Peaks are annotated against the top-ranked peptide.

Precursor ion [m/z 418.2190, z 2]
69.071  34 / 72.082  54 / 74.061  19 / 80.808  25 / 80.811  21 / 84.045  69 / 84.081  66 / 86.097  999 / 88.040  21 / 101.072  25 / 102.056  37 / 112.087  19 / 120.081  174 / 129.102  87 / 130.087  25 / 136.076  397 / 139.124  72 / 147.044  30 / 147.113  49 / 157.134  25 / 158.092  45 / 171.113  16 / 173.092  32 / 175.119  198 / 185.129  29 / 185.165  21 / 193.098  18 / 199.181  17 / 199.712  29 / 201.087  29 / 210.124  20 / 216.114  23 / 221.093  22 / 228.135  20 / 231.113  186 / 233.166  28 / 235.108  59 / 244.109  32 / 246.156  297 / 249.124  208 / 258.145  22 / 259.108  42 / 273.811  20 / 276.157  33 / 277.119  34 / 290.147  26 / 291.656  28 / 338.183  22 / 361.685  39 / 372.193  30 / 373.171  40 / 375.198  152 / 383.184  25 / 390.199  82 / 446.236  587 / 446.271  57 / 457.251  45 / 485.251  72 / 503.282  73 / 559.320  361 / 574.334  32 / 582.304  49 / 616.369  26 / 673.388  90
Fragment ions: 175.12 = y1 +R, 246.16 = y2 +A, 375.20 = y3 +E, 446.24 = y4 +A, 559.32 = y5 +I, 277.12 = b2 +EF, 390.20 = b3 +I, 158.09 = y1-NH3, 259.11 = b2-H2O, 372.19 = b3-H2O, 102.06 = a1, 249.12 = a2, 157.13 = int. IA-CO, 173.09 = int. AE-CO, 185.13 = int. IA, 201.09 = int. AE, 84.05 = imm E-H2O, 86.10 = imm L/I, 112.09 = imm R-NH3, 120.08 = imm F
Assignment: EFIAEAR, firm
Intensity explained: 62%
Bonds covered: 5 of 6
Observed mass: 834.423 Da

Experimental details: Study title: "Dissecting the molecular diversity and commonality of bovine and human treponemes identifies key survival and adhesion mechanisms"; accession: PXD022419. Conditions of this sample: organism: Treponema phagedenis; material: cell pellet. Protease for the digest: trypsin. Acquired on Q Exactive.